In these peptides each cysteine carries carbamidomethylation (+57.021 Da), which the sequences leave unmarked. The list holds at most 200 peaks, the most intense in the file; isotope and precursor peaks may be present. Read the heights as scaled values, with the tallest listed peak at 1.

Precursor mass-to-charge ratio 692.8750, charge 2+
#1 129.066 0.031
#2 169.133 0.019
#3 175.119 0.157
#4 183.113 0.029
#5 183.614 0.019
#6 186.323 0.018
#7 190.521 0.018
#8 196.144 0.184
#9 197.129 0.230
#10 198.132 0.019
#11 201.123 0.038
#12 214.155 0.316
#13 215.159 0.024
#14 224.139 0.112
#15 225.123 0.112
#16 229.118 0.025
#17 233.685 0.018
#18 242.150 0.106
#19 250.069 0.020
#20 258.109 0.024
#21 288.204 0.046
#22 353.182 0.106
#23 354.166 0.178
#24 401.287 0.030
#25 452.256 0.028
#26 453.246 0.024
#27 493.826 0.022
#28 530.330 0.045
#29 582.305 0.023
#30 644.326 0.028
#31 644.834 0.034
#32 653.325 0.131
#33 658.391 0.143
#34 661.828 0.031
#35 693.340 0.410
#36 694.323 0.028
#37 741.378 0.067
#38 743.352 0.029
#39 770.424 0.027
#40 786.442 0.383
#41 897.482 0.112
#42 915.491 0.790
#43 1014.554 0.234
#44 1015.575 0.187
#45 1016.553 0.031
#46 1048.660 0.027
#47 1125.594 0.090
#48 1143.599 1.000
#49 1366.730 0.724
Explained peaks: 175.119 is y1 +R | 288.204 is y2 +L | 401.287 is y3 +I | 530.330 is y4 +E | 658.391 is y5 +Q | 786.442 is y6 +Q | 915.491 is y7 +E | 1014.554 is y8 +V | 1143.599 is y9 +E | 242.150 is b2 +QI | 897.482 is y7-18 | 1125.594 is y9-18 | 224.139 is b2-18 | 225.123 is b2-17 | 353.182 is b3-18 | 354.166 is b3-17 | 452.256 is b4-18 | 214.155 is a2 | 201.123 is EV-28 internal | 229.118 is EV internal | 258.109 is EQ internal | 215.159 is a2 isotope
Suggested sequence: QIEVEQQEILR [0.99]
Chemical formula: C59H101N17O21 | Calculated monoisotopic mass: 1383.7358 Da | Precursor error: -0.2 ppm | Backbone bonds with an ion: 9 of 10 | Measured neutral mass: 1383.735 Da

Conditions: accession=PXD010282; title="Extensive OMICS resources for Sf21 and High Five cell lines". The study's record names Spodoptera frugiperda and Trichoplusia ni. Recorded for this sample: strain: High Five; material: cells; extract: tryptic peptides, high pH reversed-phase prefractionated; method: MaxQuant Andromeda peak list, HCD FTMS. Proteolysis was carried out with trypsin. Where isotope peaks gave a fragment's charge, it was converted to its singly charged m/z.